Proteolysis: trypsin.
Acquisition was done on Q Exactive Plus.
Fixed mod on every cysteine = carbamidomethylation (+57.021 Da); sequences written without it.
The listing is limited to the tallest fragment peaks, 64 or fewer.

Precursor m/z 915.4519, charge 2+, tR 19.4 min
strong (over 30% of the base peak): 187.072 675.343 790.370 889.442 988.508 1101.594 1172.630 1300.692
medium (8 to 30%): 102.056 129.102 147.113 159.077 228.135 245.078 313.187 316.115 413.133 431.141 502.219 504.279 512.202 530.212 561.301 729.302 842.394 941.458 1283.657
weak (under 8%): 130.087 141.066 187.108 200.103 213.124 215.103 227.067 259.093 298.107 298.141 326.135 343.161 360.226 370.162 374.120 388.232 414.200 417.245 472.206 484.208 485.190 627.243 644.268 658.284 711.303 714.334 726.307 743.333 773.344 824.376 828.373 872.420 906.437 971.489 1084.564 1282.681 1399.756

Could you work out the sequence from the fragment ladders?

Precursor (2+) at m/z 915.4519: neutral mass 1828.889 Da.

Series: y; read from: C-terminus; start: water plus a proton (19.018):
y1 147.113: +128.095 = K
y3 360.226: +213.113 = a gap that may be G + R, or N + V (this step gives no order)
y4 417.245: +57.019 = G
y5 504.279: +87.034 = S
y6 561.301: +57.022 = G
y7 675.343: +114.042 = N
y8 790.370: +115.027 = D
y9 889.442: +99.072 = V
y10 988.508: +99.066 = V
y11 1101.594: +113.086 = L/I
y12 1172.630: +71.036 = A
y13 1300.692: +128.062 = Q
y14 1399.756: +99.064 = V
The whole peptide (MH+) lies 430.14 above the last y ion, matching residues left unassigned

b series, read from the N-terminus, starting from a proton (1.007):
b ion 187.072: +186.065 = a gap that may be W, or A + D, or E + G (this step gives no order)
b ion 316.115: +129.043 = E
b ion 431.141: +115.026 = D
b ion 530.212: +99.071 = V
b ion 729.302: +199.090 = a gap that may be A + Q (this step gives no order)
b ion 842.394: +113.092 = L/I
b ion 941.458: +99.064 = V

Putting the steps together: <gap 186.065>EDVQALVVDNGSG<gap 213.113>K. This is not a full sequence. L is written for L/I.

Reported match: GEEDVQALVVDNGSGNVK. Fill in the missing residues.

GE accounts for the 186.065 gap (calc. 186.064).
NV accounts for the 213.113 gap (calc. 213.111).
The whole peptide comes to 1828.880 Da, against 1828.889 measured.

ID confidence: 0.99
Fragment assignments: [(147.113, "y1"), (360.226, "y3"), (417.245, "y4"), (504.279, "y5"), (561.301, "y6"), (675.343, "y7"), (790.370, "y8"), (889.442, "y9"), (988.508, "y10"), (1101.594, "y11"), (1172.630, "y12"), (1300.692, "y13"), (1399.756, "y14"), (187.072, "b2"), (316.115, "b3"), (431.141, "b4"), (530.212, "b5"), (729.302, "b7"), (842.394, "b8"), (941.458, "b9"), (129.102, "y1-H2O"), (130.087, "y1-NH3"), (773.344, "y8-NH3"), (872.420, "y9-NH3"), (971.489, "y10-NH3"), (1084.564, "y11-NH3"), (1282.681, "y13-H2O"), (1283.657, "y13-NH3"), (298.107, "b3-H2O"), (413.133, "b4-H2O"), (512.202, "b5-H2O"), (711.303, "b7-H2O"), (824.376, "b8-H2O"), (159.077, "a2"), (502.219, "a5"), (906.437, "precursor-H2O 2+"), (187.108, "internal DV-CO"), (200.103, "internal QA"), (215.103, "internal DV"), (227.067, "internal ED-H2O"), (228.135, "internal VQ"), (245.078, "internal ED"), (259.093, "internal EE"), (313.187, "internal QAL"), (343.161, "internal DVQ"), (374.120, "internal EED"), (414.200, "internal DVQA"), (472.206, "internal EDVQ"), (102.056, "E immonium")]